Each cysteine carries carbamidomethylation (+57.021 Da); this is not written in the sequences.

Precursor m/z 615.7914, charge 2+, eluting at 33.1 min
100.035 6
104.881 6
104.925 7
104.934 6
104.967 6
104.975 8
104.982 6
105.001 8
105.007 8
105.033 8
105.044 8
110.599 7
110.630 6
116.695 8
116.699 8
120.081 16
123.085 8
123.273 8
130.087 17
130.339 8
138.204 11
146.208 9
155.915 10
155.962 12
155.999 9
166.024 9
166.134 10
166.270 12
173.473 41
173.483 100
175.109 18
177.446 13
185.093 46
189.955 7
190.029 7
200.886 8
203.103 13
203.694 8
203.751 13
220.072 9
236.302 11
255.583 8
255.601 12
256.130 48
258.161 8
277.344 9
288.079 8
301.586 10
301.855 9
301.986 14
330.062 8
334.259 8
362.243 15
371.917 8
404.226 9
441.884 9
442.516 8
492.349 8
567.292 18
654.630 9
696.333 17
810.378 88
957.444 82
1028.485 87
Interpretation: TTAFNEYTGAR 99%
Precursor error: +0.5 ppm; Cleavages seen: 6 of 10; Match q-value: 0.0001; Precursor neutral mass: 1229.568 Da
Peak annotations: 120.081: imm. F | 175.109: a_2 | 185.093: b_2-H2O | 203.103: b_2 | 256.130: b_3-H2O | 404.226: y_4 | 567.292: y_5 | 696.333: y_6 | 810.378: y_7 | 957.444: y_8 | 1028.485: y_9

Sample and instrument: Source species: Nitratidesulfovibrio vulgaris str. Hildenborough. Sample details: strain: Hildenborough DSM 644; material: whole cell pellet; treatment: no sulfamethoxazole; dose: 0 µM; medium: hydrogen, acetate, sulfate; time: day 31, late stationary phase; extract: tryptic digest of crude extract. The protease here was trypsin. Recorded with HCD fragmentation (instrument: Orbitrap Fusion).